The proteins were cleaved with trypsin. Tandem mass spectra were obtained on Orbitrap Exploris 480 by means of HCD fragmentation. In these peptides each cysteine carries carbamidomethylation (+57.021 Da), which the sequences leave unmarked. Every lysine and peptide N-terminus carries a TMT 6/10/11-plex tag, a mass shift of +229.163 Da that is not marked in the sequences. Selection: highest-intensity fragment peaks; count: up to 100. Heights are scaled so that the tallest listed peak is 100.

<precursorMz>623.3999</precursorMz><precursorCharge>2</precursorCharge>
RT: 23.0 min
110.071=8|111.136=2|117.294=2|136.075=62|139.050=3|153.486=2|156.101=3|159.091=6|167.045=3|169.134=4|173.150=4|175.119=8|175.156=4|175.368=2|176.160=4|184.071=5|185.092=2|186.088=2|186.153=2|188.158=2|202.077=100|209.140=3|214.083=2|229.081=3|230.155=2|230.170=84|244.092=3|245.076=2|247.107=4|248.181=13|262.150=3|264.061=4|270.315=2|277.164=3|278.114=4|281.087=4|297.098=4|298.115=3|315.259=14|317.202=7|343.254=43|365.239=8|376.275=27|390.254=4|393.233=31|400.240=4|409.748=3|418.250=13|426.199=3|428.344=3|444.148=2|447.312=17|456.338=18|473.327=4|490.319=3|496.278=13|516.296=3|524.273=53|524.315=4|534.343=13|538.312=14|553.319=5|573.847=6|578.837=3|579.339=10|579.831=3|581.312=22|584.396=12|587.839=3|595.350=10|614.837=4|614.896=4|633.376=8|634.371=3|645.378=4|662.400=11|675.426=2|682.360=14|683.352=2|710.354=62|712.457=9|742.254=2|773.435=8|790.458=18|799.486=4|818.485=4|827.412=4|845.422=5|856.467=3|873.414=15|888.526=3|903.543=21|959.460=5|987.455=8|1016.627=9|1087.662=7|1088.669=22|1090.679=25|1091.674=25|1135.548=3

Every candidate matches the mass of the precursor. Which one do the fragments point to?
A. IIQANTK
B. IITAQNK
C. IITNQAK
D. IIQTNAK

Result: D, IIQTNAK. Number of matched b and y ions: 7 for A, 6 for B, 7 for C and 9 for D.

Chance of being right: 0.85
Labelled peaks:
mz,ion
230.170,tag ion
315.259,a1
343.254,b1
376.275,y1
428.344,a2
447.312,y2
456.338,b2
584.396,b3
645.378,y4-NH3
662.400,y4
773.435,y5-NH3
790.458,y5
799.486,b5
903.543,y6